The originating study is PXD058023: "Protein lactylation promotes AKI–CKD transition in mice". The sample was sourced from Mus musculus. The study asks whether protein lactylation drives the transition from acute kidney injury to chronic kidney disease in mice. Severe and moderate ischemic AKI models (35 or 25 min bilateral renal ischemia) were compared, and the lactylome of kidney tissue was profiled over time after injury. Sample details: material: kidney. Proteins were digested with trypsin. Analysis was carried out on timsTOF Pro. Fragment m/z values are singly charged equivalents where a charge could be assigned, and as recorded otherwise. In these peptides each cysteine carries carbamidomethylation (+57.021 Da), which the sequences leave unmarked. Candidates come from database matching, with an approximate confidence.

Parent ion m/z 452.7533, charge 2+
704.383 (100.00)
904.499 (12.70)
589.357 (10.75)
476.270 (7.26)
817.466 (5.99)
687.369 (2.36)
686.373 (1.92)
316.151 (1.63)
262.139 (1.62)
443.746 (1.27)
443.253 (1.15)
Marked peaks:
| m/z | ion |
|---|---|
| 262.139 | y2 |
| 476.270 | y3 |
| 589.357 | y4 |
| 704.383 | y5 |
| 817.466 | y6 |
| 316.151 | b3 |
| 686.373 | y5-H2O |
| 443.746 | precursor-H2O++ |
| 904.499 | precursor |
| 443.253 | int. DLK(+86.04) |
Top hit: SIDLK(+86.04)DK [85%]
PTMs: hydroxyisobutyrylation on K5 | Chemical formula: C39H69N9O15 | Matched intensity: 98% | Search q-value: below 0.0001 | Observed mass: 903.492 Da